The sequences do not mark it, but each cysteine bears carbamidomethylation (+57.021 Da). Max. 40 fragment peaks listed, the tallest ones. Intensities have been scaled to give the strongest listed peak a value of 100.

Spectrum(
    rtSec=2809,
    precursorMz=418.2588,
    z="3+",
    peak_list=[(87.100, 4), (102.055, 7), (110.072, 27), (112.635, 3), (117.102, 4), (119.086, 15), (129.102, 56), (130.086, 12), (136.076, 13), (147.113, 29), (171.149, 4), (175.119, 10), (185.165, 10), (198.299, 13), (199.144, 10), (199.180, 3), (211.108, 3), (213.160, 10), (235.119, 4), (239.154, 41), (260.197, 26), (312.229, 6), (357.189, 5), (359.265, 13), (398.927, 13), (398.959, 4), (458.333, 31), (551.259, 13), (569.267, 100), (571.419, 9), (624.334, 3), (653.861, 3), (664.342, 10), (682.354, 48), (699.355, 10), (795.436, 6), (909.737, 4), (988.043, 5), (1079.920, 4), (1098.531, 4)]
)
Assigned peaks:
102.055: a1
129.102: y1-H2O
130.086: y1-NH3
147.113: y1
171.149: internal-VV-CO
185.165: internal-IV-CO
199.144: internal-VV
213.160: internal-IV
260.197: y2
312.229: internal-IVV
357.189: b3
359.265: y3
458.333: y4
551.259: b5-H2O
569.267: b5
571.419: y5
664.342: b6-H2O
682.354: b6
795.436: b7
ID: ERAPDLIVVIK
Chance of being right: 0.99
PTMs: none | Explained intensity: 68% | Cleavages seen: 7 of 10 | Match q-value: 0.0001 | Organism: Schistosoma mansoni | Residues the ladder does not order: E1-A3, P4-D5

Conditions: The sample analysed here came from Schistosoma mansoni. Sample details: material: esophageal fragment; time: adult, 45 days after mouse infection. Digested with trypsin.